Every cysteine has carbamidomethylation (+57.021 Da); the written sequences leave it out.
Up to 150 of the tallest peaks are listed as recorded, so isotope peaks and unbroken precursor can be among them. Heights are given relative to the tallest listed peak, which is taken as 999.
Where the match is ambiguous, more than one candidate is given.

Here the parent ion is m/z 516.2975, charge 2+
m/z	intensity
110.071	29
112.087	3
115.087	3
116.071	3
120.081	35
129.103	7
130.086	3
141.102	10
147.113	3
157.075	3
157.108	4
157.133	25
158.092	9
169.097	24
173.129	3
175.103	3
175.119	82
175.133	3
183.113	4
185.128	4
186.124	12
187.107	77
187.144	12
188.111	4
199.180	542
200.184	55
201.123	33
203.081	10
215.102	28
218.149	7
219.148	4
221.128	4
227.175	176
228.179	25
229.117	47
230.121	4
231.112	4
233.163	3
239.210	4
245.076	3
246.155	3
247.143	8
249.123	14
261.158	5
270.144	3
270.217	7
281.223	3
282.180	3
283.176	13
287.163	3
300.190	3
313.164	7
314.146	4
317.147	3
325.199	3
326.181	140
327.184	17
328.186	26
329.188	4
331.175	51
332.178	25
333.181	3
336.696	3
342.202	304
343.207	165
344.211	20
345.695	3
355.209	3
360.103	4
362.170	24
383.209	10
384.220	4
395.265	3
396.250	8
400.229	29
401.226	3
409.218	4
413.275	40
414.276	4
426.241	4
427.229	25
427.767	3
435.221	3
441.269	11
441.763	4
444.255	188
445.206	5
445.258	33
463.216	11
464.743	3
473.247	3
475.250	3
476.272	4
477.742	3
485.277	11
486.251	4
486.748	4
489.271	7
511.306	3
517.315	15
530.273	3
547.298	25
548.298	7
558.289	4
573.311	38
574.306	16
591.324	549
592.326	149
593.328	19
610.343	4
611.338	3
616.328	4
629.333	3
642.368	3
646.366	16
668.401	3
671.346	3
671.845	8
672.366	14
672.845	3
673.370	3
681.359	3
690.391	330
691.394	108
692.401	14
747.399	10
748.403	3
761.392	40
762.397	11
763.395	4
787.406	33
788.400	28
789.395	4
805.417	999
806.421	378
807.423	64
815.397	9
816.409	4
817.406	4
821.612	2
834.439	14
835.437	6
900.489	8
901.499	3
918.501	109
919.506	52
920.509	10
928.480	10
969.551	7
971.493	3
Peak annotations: 112.09 = Imm-R-NH3, 120.08 = Imm-F, 141.10 = internal-PA-CO, 157.11 = y1-H2O, 158.09 = y1-NH3, 169.10 = internal-PA, 175.12 = y1, 187.11 = internal-DV-CO, 188.11 = internal-DV-CO 13C, 199.18 = a2, 200.18 = a2 13C, 201.12 = internal-LD-CO, 215.10 = internal-DV, 219.15 = internal-VF-CO, 221.13 = internal-FT-CO, 227.18 = b2, 228.18 = b2 13C, 229.12 = internal-LD, 230.12 = internal-LD 13C, 231.11 = internal-FT-H2O, 246.16 = y2, 247.14 = internal-VF, 249.12 = internal-FT, 270.14 = internal-TPA, 287.16 = y5-H2O++, 325.20 = y3-H2O, 326.18 = y3-NH3, 327.18 = y3-NH3 13C, 328.19 = internal-LDV, 329.19 = internal-LDV 13C, 336.70 = y6-H2O++, 342.20 = b3, 362.17 = internal-DVF, 413.28 = a4, 414.28 = a4 13C, 426.24 = y4-H2O, 427.23 = y4-NH3, 441.27 = b4, 444.26 = y4, 445.26 = y4 13C, 463.22 = internal-DVFT, 475.25 = internal-LDVF, 573.31 = y5-H2O, 591.32 = y5, 592.33 = y5 13C, 593.33 = y5 13C2, 690.39 = y6, 691.39 = y6 13C, 692.40 = y6 13C2, 787.41 = y7-H2O, 805.42 = y7, 806.42 = y7 13C, 807.42 = y7 13C2, 900.49 = y8-H2O, 901.50 = y8-H2O 13C, 918.50 = y8, 919.51 = y8 13C, 920.51 = y8 13C2
Possible peptides:
  LLDVFTPAR [0.99]
Mods: none; Error: -0.7 ppm; Intensity explained: 85%; Protein match: Mitogen-activated protein kinase 14 (MAPK14, Q16539); Residues: 86-94; Taxon: Homo sapiens; Measured neutral mass: 1030.580 Da; Residues whose order the peaks leave open: T6-P7

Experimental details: Source organism: Homo sapiens. Tandem mass spectra were obtained by HCD.